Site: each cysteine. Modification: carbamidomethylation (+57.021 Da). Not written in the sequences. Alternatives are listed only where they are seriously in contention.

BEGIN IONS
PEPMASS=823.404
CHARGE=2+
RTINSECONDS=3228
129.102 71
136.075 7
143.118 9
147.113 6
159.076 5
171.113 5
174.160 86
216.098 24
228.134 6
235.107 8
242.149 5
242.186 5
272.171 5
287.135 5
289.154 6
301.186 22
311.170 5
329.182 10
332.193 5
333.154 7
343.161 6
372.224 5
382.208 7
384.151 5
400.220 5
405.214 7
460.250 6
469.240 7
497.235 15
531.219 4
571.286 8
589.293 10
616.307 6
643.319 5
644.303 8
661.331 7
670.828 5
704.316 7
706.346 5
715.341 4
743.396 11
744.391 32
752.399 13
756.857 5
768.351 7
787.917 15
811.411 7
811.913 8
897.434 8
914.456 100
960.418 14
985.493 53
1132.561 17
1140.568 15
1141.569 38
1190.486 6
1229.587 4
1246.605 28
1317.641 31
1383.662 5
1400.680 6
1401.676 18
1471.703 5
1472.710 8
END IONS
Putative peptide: SAGIANFAPLDEQNAK
Conf.: 90%
Mods: none
Elemental formula: C71H112N20O25
Monoisotopic mass: 1644.8107 Da
Bonds covered: 12 of 15
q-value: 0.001
Peak assignments:
129.102  y1-H2O
143.118  internal-GI-CO
147.113  y1
159.076  b2
171.113  internal-GI
216.098  b3
242.149  internal-AGI
301.186  a4
311.170  b4-H2O
329.182  b4
332.193  y3
333.154  internal-ANF
372.224  a5
382.208  b5-H2O
400.220  b5
460.250  y4
497.235  b6-NH3
571.286  y5-H2O
589.293  y5
643.319  b7-H2O
644.303  b7-NH3
661.331  b7
704.316  y6
715.341  b8-NH3
811.411  b9-H2O
897.434  y8-NH3
914.456  y8
985.493  y9
1132.561  y10
1229.587  y11-NH3
1246.605  y11
1317.641  y12

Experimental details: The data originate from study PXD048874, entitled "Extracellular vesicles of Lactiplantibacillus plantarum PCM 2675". Experimental condition: organism: Lactiplantibacillus plantarum; strain: PCM 2675; material: extracellular vesicles; medium: MRS agar. Digestion enzyme: trypsin. Acquisition was done on Q Exactive HF.